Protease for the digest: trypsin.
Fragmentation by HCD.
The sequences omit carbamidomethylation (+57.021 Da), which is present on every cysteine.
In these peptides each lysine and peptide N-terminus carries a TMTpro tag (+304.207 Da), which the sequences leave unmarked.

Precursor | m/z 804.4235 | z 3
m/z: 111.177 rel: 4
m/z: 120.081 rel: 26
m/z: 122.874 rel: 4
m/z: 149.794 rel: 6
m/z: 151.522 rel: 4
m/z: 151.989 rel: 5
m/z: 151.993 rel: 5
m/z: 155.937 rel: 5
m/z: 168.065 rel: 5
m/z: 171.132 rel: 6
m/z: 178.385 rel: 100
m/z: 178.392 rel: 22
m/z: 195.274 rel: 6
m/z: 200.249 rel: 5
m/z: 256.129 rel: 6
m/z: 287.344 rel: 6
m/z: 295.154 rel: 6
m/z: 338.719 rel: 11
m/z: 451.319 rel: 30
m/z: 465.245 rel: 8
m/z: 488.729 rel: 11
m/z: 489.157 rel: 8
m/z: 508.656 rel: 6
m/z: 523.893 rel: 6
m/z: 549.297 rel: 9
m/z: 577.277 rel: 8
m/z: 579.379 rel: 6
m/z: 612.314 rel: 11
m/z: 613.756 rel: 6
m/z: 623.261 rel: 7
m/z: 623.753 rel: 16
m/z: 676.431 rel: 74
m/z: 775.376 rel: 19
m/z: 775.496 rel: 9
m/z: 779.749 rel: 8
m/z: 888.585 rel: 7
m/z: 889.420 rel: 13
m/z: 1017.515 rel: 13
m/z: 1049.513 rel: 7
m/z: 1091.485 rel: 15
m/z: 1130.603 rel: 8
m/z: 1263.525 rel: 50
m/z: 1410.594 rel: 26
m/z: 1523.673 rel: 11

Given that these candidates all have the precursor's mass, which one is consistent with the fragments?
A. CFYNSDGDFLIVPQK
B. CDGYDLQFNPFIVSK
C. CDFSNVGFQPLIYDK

CFYNSDGDFLIVPQK, choice A.

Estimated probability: 99%
Explained peaks:
120.081 immonium F
338.719 y3^2
451.319 y1
465.245 b1
579.379 y2
612.314 b2
676.431 y3
775.376 b3
775.496 y4
888.585 y5
889.420 b4
1091.485 b6
1263.525 b8
1410.594 b9
1523.673 b10